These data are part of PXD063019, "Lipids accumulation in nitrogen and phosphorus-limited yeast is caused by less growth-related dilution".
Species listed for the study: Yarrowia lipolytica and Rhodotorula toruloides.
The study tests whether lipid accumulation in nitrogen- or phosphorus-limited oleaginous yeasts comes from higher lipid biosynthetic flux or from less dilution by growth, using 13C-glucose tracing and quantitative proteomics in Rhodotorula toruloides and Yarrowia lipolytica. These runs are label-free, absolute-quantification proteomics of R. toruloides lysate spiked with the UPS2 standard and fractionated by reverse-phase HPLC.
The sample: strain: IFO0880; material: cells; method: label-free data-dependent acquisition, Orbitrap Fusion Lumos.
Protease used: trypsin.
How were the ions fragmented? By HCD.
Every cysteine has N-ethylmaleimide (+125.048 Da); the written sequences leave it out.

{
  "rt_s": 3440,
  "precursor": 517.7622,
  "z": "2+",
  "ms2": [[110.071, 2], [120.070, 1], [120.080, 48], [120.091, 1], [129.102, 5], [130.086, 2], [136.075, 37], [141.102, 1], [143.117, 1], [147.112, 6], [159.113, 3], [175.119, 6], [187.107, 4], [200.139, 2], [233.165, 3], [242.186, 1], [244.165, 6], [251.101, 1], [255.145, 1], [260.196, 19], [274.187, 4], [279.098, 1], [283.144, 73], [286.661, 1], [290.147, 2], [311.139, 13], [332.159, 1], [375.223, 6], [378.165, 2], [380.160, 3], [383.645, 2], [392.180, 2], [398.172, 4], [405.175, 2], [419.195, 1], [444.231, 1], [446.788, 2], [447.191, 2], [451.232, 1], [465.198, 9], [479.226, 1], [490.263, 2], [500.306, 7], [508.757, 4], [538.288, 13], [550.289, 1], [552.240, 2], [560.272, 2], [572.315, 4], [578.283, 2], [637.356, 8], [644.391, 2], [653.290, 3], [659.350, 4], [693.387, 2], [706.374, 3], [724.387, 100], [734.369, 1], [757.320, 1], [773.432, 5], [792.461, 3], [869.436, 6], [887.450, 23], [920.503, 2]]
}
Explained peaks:
y1 +K 147.112
y2 +L 260.196
y3 +D 375.223
y4 +Y 538.288
y5 +V 637.356
y6 +S 724.387
y7 +Y 887.450
y7++ 444.231
b2 +FY 311.139
b3 +S 398.172
y1-H2O 129.102
y1-NH3 130.086
y2-H2O 242.186
y6-H2O 706.374
y7-H2O 869.436
b3-H2O 380.160
b4-H2O 479.226
b6-H2O 757.320
a2 283.144
parent-H2O++ 508.757
internal SV-CO 159.113
internal SV 187.107
internal YS 251.101
internal YD 279.098
internal VYD 378.165
internal YDL 392.180
internal SVYD 465.198
immonium F 120.080
immonium Y 136.075
Candidates:
1. FYSVYDLK - near certain
Modifications: none | Formula: C51H71N9O14 | Mass error: -2.1 ppm | Matched intensity: 83% | Observed mass: 1033.510 Da | Order taken from the database: none